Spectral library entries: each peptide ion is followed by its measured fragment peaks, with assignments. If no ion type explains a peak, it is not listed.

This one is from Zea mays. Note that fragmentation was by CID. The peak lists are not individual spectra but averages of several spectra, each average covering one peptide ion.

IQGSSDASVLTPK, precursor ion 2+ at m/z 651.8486
299.168 : 142 (b3)
386.202 : 167 (b4)
458.289 : 119 (y4)
494.249 : 85 (y10-NH3²⁺)
586.291 : 448 (y12-H2O²⁺)
595.304 : 172 (y12²⁺)
644.392 : 115 (y6)
698.426 : 81 (y7-NH3)
715.435 : 131 (y7)
828.384 : 114 (b9-NH3)
830.446 : 244 (y8)
917.478 : 146 (y9)
1004.490 : 98 (y10)
1043.521 : 108 (y11-H2O)
1061.531 : 1000 (y11)
Estimated confidence: very strong